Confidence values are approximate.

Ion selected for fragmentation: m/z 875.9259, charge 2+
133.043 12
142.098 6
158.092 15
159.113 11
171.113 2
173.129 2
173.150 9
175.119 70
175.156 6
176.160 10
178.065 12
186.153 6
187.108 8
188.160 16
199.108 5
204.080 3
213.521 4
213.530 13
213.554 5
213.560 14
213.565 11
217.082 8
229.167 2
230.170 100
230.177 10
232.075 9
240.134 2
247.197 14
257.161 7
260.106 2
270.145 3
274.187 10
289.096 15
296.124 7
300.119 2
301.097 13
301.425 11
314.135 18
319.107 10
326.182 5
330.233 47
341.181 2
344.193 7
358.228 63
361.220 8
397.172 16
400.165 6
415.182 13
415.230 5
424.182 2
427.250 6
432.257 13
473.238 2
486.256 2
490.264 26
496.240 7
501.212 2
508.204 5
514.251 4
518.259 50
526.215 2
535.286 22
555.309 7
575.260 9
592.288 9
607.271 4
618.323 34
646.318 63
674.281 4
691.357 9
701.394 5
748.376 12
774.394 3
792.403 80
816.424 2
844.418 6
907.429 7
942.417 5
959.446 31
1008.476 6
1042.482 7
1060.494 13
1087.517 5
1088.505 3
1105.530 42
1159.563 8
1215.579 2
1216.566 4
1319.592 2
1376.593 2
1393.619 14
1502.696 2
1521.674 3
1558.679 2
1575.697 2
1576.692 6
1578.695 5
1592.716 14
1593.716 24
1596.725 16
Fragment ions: 175.12 [y1 +R]; 274.19 [y2 +V]; 361.22 [y3 +S]; 432.26 [y4 +A]; 592.29 [y5 +C[Carbamidomethyl]]; 691.36 [y6 +V]; 792.40 [y7 +T]; 907.43 [y8 +D]; 1008.48 [y9 +T]; 1105.53 [y10 +P]; 1393.62 [y12 +C[Carbamidomethyl]Q]; 358.23 [b1 +[TMT6plex]-Q]; 518.26 [b2 +C[Carbamidomethyl]]; 646.32 [b3 +Q]; 844.42 [b5 +PT]; 959.45 [b6 +D]; 1060.49 [b7 +T]; 1159.56 [b8 +V]; 1319.59 [b9 +C[Carbamidomethyl]]; 158.09 [y1-NH3]; 257.16 [y2-NH3]; 344.19 [y3-NH3]; 415.23 [y4-NH3]; 575.26 [y5-NH3]; 774.39 [y7-H2O]; 1087.52 [y10-H2O]; 1088.51 [y10-NH3]; 1215.58 [y11-H2O]; 1216.57 [y11-NH3]; 1376.59 [y12-NH3]; 942.42 [b6-NH3]; 1042.48 [b7-H2O]; 330.23 [a1]; 490.26 [a2]; 618.32 [a3]; 816.42 [a5]; 159.11 [internal SV-CO]; 171.11 [internal PT-CO]; 187.11 [internal SV]; 199.11 [internal PT]; 204.08 [internal C[Carbamidomethyl]A-CO]; 217.08 [internal TD]; 232.08 [internal C[Carbamidomethyl]A]; 260.11 [internal VC[Carbamidomethyl]]; 289.10 [internal C[Carbamidomethyl]Q]; 296.12 [internal PTD-H2O]; 301.10 [internal C[Carbamidomethyl]AS-H2O]; 314.14 [internal PTD]; 319.11 [internal C[Carbamidomethyl]AS]; 415.18 [internal PTDT]; 514.25 [internal PTDTV]; 674.28 [internal PTDTVC[Carbamidomethyl]]; 133.04 [C(cam) immonium]; 230.17 [whole tag]
Likeliest peptide: [TMT6plex]-QC[Carbamidomethyl]QPTDTVC[Carbamidomethyl]ASVR, probability 99%
Mass error: +1.8 ppm; Matched intensity: 73%; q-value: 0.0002; Residues the ladder does not order: none

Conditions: Sample source (organism): Mus musculus. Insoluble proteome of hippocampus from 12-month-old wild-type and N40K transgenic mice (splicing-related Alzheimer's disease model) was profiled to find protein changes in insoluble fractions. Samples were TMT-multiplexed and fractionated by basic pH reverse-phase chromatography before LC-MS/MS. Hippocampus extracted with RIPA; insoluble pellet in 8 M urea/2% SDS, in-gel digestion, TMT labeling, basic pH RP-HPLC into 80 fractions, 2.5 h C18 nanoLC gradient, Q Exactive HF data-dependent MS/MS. Conditions of this sample: run type: fraction series; material: hippocampus; time: 12 months of age; extract: RIPA-insoluble fraction (8 M urea, 2% SDS); tmt mix: wild type and N40K transgenic; fraction: 25. Protease: trypsin. Instrument: Q Exactive HF (fragmentation by HCD).